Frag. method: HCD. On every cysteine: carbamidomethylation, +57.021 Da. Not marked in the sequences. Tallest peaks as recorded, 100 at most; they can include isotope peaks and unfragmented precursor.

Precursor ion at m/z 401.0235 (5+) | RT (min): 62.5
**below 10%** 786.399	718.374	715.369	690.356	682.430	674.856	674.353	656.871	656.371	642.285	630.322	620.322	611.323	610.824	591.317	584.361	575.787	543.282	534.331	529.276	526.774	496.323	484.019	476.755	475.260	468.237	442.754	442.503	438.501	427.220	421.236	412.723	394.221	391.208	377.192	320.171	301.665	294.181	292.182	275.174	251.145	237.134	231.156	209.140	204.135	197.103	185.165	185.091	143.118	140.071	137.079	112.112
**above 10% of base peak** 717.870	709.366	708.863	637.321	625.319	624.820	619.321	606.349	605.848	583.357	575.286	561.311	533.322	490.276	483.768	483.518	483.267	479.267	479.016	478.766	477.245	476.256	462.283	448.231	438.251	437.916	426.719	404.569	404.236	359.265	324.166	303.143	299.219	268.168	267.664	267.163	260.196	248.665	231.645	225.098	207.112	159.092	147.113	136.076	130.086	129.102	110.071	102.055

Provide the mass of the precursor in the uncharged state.
2000.081 Da, the result of (m/z minus 1.00728) times 5.

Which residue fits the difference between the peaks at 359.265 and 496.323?
The gap is 137.058, which matches histidine (H), residue mass 137.059.

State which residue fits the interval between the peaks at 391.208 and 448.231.
Difference 57.023, in line with glycine (G) (residue mass 57.021).

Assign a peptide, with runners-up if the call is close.
AYRGLETGSREVVSHVIK 99%

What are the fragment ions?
[(147.113, "y1"), (260.196, "y2"), (359.265, "y3"), (496.323, "y4"), (248.665, "y4++"), (583.357, "y5"), (292.182, "y5++"), (682.430, "y6"), (605.848, "y11++"), (404.236, "y11+++"), (656.371, "y12++"), (437.916, "y12+++"), (391.208, "b3"), (448.231, "b4"), (561.311, "b5"), (690.356, "b6"), (468.237, "b9++"), (129.102, "y1-H2O"), (130.086, "y1-NH3"), (207.112, "a2"), (533.322, "a5"), (324.166, "int(VSH)"), (377.192, "int(YRG)"), (490.276, "int(YRGL)"), (102.055, "E immonium"), (110.071, "H immonium"), (136.076, "Y immonium"), (137.079, "Y immonium isotope"), (404.569, "y11+++ isotope"), (438.251, "y12+++ isotope"), (584.361, "y5 isotope"), (606.349, "y11++ isotope"), (656.871, "y12++ isotope")]

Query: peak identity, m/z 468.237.
Peak m/z 468.237 -> b9++: the first 9 residues (AYRGLETGS), charge 2+.

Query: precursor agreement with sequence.
Expected m/z 401.0233; deviation +0.4 ppm.

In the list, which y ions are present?
y1, y2, y3, y4, y5, y6, y11 and y12.